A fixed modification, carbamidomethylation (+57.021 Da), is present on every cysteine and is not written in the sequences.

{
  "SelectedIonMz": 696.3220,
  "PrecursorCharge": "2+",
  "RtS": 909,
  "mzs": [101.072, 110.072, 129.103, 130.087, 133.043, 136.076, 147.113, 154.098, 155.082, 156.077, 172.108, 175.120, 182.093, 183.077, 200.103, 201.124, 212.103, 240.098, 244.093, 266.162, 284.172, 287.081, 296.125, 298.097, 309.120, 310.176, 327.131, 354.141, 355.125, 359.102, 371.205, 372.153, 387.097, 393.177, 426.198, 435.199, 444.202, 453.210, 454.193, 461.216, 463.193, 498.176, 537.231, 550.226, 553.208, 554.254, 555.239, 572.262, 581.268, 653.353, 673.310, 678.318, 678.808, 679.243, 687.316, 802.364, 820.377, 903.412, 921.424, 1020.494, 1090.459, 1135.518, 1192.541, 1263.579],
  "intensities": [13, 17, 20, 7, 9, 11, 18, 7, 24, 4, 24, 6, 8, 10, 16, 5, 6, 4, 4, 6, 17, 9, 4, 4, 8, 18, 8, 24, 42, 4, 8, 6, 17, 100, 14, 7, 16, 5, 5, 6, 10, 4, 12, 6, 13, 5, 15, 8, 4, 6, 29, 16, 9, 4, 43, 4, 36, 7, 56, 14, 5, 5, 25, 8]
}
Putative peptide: QAGDVTFTQCHK
Match confidence: 99%
Competing matches: none close
Elemental formula: C58H90N18O20S | Calculated monoisotopic mass: 1390.6299 Da | Error: -0.4 ppm | Bonds covered: 11 of 11 | Source protein: Serine-arginine protein 55-like (LOC116306158, A0A6P8IXE9) | Position in protein: 134-145
Ions assigned: 147.113 (y1); 284.172 (y2); 444.202 (y3); 673.310 (y5); 921.424 (y7); 461.216 (y7++); 1020.494 (y8); 1135.518 (y9); 1192.541 (y10); 1263.579 (y11); 200.103 (b2); 372.153 (b4); 572.262 (b6); 820.377 (b8); 129.103 (y1-H2O); 130.087 (y1-NH3); 266.162 (y2-H2O); 903.412 (y7-H2O); 182.093 (b2-H2O); 183.077 (b2-NH3); 240.098 (b3-NH3); 354.141 (b4-H2O); 355.125 (b4-NH3); 453.210 (b5-H2O); 454.193 (b5-NH3); 554.254 (b6-H2O); 555.239 (b6-NH3); 1090.459 (b10-H2O); 101.072 (a1); 172.108 (a2); 687.316 (precursor-H2O++); 201.124 (internal VT); 244.093 (internal AGD); 298.097 (internal CH); 110.072 (imm H); 133.043 (imm C(cam))

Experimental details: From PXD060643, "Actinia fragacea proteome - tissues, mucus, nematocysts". Taxonomy: Actinia fragacea. Sample conditions: extract: SDT buffer protein extract, trypsin digest. Protein cleavage by trypsin. Fragmentation: HCD; instrument: Q Exactive HF.